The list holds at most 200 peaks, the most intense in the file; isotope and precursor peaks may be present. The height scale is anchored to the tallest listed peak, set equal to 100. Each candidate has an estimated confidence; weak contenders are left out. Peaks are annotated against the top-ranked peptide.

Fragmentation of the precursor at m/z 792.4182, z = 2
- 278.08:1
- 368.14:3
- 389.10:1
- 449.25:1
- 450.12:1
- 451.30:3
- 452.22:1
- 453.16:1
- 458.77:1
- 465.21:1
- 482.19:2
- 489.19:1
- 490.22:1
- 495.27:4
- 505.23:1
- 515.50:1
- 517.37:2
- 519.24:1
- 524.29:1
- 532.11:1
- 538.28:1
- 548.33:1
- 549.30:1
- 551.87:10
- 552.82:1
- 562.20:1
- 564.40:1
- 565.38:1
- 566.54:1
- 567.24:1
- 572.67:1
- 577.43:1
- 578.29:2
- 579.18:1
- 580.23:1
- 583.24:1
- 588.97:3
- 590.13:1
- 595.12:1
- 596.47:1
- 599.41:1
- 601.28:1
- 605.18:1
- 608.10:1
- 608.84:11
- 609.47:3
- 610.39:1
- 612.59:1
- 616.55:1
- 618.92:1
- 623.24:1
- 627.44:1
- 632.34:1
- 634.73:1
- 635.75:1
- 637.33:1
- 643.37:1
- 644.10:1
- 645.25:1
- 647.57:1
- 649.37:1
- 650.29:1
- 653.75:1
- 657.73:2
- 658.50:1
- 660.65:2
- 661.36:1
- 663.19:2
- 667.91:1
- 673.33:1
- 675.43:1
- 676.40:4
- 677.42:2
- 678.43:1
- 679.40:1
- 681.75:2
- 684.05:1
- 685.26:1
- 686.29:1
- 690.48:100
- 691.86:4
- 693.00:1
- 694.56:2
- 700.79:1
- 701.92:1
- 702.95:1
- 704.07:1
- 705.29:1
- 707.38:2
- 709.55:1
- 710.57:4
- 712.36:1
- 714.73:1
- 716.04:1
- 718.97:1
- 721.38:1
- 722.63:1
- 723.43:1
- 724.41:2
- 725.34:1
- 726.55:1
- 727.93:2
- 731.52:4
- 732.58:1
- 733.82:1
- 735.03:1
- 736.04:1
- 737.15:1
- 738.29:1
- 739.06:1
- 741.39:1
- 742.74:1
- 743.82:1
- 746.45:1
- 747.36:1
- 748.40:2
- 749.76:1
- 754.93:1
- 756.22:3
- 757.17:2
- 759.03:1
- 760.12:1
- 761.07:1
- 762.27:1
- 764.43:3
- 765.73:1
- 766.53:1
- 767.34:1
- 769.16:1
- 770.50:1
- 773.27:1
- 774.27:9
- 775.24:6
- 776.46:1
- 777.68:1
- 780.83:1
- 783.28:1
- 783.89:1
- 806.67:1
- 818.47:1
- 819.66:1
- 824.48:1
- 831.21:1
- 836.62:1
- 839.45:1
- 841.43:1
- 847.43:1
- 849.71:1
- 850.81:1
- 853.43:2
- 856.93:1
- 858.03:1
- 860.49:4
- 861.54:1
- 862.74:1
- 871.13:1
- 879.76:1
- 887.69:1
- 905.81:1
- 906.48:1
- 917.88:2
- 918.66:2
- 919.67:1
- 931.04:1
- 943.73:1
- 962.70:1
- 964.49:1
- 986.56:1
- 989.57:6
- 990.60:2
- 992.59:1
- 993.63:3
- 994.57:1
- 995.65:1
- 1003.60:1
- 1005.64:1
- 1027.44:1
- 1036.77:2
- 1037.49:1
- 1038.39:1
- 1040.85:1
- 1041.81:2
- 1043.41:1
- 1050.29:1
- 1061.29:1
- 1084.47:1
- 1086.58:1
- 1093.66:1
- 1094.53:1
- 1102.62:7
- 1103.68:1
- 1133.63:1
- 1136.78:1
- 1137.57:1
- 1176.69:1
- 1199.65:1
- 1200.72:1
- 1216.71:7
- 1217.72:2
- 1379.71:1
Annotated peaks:
- y2 +YW, 368.14
- y5 +ELN, 724.41
- b4, 731.52
- b5 +E, 860.49
- b6 +E, 989.57
- b7 +L, 1102.62
- b8 +N, 1216.71
- y4-NH3, 578.29
- y5-NH3, 707.38
- y4-NH3 iso1, 579.18
- y5 iso1, 725.34
- b4 iso1, 732.58
- b5 iso1, 861.54
- b6 iso1, 990.60
- b7 iso1, 1103.68
- b8 iso1, 1217.72
Sequence: [+304.2071]-LVDVEELNYW - highly likely, 90%
Mods: a TMTpro tag on the N-terminus; Molecular formula: C68[13C]7H111N13[15N]2O22; Calculated monoisotopic mass: 1582.8204 Da; Mass error: +0.9 ppm; Bond coverage: 5 of 9; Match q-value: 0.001; Precursor neutral mass: 1582.822 Da

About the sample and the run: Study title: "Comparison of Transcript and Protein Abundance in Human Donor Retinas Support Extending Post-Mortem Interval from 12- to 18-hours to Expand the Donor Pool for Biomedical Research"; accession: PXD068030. The sample derives from Homo sapiens. The sample: material: retina (macular punch inferior to fovea); mixed in multiplex: post-mortem interval 12 h and 18 h, 7 donors; fraction: high pH fraction 23% acetonitrile. Protein cleavage by trypsin. Measured on Orbitrap Eclipse (CID). Fragment masses are of low resolution, good to about 0.5 m/z.